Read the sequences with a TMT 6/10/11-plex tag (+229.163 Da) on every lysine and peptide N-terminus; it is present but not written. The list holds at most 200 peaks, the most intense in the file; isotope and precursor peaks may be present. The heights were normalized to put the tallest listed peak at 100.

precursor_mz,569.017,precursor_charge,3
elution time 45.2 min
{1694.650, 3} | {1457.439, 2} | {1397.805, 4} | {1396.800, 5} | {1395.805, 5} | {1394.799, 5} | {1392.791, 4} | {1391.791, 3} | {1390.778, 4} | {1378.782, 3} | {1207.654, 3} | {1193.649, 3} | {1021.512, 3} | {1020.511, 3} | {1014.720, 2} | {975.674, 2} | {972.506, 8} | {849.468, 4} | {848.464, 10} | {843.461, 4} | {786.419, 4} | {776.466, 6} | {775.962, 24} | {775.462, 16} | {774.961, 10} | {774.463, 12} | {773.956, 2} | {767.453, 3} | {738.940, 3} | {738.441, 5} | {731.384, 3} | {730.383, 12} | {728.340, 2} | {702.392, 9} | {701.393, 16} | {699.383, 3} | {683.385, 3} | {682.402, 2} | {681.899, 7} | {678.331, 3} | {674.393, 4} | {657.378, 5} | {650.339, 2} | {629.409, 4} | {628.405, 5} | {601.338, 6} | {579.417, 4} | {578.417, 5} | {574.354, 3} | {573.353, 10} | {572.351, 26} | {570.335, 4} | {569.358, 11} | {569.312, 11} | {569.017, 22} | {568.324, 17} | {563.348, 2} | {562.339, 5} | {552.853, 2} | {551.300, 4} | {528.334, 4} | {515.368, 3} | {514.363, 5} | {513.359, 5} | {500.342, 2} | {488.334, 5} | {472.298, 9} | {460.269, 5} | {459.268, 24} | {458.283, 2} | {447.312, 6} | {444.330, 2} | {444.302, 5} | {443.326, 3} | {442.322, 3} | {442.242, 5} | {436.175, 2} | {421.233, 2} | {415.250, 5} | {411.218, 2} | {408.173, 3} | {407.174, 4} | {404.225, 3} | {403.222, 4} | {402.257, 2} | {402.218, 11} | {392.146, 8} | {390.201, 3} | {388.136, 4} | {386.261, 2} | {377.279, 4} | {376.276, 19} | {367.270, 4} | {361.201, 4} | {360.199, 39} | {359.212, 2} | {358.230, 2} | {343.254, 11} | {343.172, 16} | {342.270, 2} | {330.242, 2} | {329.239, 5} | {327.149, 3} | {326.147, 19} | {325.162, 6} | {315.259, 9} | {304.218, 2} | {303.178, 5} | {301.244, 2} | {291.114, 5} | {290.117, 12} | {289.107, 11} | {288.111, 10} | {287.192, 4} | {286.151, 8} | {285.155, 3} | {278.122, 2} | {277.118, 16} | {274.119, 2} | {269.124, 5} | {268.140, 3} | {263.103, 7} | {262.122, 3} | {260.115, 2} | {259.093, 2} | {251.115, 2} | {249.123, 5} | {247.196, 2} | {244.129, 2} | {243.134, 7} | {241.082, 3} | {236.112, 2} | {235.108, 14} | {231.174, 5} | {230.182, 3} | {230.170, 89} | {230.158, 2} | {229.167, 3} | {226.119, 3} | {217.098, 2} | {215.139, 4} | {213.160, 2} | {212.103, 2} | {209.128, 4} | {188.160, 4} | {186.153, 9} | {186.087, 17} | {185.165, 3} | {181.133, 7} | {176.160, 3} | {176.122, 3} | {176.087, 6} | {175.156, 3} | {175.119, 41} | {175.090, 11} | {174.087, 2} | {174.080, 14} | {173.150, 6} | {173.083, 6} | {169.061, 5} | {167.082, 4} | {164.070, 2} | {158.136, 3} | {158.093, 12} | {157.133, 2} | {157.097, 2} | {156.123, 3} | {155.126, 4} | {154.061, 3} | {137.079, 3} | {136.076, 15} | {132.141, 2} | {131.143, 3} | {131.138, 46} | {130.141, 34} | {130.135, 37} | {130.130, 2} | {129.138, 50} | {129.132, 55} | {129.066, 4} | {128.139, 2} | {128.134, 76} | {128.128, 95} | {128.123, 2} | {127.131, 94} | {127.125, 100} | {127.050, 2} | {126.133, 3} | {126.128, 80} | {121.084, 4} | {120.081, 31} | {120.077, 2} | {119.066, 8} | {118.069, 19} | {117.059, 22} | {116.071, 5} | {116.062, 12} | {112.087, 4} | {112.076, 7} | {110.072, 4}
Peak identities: 376.276 y(1) +K, 367.270 y(2)++ +K, 488.334 y(4)++ +LE, 552.853 y(5)++ +E, 681.899 y(7)++ +EE, 343.254 b(1) +I, 472.298 b(2) +E, 601.338 b(3) +E, 730.383 b(4) +E, 843.461 b(5) +L, 972.506 b(6) +E, 315.259 a(1), 444.302 a(2), 569.017 precursor+++, 230.170 whole tag, 126.128 reporter ion, 126.133 reporter ion, 127.125 reporter ion, 127.131 reporter ion, 128.123 reporter ion, 128.128 reporter ion, 128.134 reporter ion, 128.139 reporter ion, 129.132 reporter ion, 129.138 reporter ion, 130.130 reporter ion, 130.135 reporter ion, 130.141 reporter ion, 131.138 reporter ion, 131.143 reporter ion, 132.141 reporter ion isotope, 231.174 whole tag isotope, 377.279 y(1) isotope, 682.402 y(7)++ isotope, 731.384 b(4) isotope
Putative peptide: IEEELEKK
Confidence: fairly high
Also possible: none found
Mods: only the fixed ones
Chemical formula: C68[13C]12H136N13[15N]3O23
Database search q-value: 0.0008
Neutral mass: 1704.029 Da

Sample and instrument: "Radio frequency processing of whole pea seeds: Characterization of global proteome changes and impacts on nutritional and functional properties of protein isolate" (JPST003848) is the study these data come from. The sample comes from Lathyrus oleraceus subsp. oleraceus. Conditions of this sample: material: seed protein isolate. The proteins were cleaved with trypsin. Acquired on Q Exactive with HCD.